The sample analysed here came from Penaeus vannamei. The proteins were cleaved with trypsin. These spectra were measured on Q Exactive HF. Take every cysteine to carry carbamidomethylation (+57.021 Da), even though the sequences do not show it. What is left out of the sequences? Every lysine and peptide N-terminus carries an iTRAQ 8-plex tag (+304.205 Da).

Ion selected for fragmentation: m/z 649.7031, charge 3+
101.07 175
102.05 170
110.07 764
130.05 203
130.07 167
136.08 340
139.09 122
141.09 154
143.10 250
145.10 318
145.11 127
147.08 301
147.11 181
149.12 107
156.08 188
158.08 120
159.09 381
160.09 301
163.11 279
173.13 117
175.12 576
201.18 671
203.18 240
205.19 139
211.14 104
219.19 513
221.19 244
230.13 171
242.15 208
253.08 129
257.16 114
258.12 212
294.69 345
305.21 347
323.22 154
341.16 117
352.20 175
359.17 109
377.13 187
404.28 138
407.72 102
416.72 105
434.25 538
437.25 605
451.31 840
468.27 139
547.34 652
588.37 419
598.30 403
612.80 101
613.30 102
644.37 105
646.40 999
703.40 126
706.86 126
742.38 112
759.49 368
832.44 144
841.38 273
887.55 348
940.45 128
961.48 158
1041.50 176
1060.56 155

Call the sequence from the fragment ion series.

Precursor at m/z 649.7031 and 3+, hence neutral mass 1946.087 Da.

Series: y; read from: C-terminus; start: water plus a proton (19.018):
y1 451.31: +432.29 = K(+304.21)
y2 588.37: +137.06 = H
y3 703.40: +115.03 = D
y4 832.44: +129.04 = E
y5 961.48: +129.04 = E
y6 1060.56: +99.08 = V
End of the y ladder to MH+: 886.53 = a gap that this step does not resolve

Beginning at a proton (1.007), read the b ions from the N-terminus:
b1 434.25: +433.24 = E with the terminal +304.21
b2 547.34: +113.09 = L/I
b3 646.40: +99.06 = V
b4 759.49: +113.09 = L/I
b5 887.55: +128.06 = Q

We match the spectrum to ELVLQVEEDHK, calculated mass 1946.093 Da. The masses do not tell L from I, so that choice is not read from the ladders.

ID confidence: very high
What each peak is: 101.07 imm(Q); 102.05 imm(E); 110.07 imm(H); 294.69 y2²⁺; 352.20 y3²⁺; 407.72 y4-H2O²⁺; 416.72 y4²⁺; 434.25 b1; 451.31 y1; 547.34 b2; 588.37 y2; 646.40 b3; 703.40 y3; 759.49 b4; 832.44 y4; 887.55 b5; 961.48 y5; 1060.56 y6